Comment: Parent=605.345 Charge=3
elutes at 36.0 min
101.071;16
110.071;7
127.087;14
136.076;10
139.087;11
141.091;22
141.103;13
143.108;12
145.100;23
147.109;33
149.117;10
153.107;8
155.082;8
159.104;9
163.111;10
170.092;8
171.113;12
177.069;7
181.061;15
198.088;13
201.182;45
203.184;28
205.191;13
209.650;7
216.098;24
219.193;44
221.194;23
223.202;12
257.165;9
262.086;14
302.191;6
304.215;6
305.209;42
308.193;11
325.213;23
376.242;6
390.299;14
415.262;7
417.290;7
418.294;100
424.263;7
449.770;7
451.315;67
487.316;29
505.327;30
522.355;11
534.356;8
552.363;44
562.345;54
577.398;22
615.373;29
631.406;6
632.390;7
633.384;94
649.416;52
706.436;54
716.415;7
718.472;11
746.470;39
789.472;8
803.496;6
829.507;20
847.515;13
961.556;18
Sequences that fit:
#1 [iTRAQ8plex]-ISQLTNM[Oxidation]GPTK[iTRAQ8plex] 99%
PTMs: an iTRAQ 8-plex tag on the N-terminus, oxidation on M7 and an iTRAQ 8-plex tag on K11
Explained intensity: 59%
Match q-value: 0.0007
Precursor neutral mass: 1813.013 Da
Matched peaks:
immonium Q 101.071
internal GP-28 127.087
internal GP 155.082
internal SQ-18 198.088
internal SQ 216.098
internal NM[Oxidation] 262.086
intact tag 305.209
y3(2+) 325.213
a1 390.299
b1 418.294
y1 451.315
b2-18 487.316
b2 505.327
y2-18 534.356
y2 552.363
b3-18 615.373
y3-18 631.406
y3-17 632.390
b3 633.384
y3 649.416
y4 706.436
a4 718.472
b4 746.470
y5-64 789.472
b5-18 829.507
b5 847.515
b6 961.556

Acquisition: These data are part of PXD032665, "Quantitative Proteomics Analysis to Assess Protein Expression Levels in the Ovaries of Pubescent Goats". Origin (species): Capra hircus. The sample: strain: Anhui white goat; material: ovary; itraq mix: prepubertal and pubertal ovaries. The proteins had been digested by trypsin. Note that the instrument was Q Exactive HF.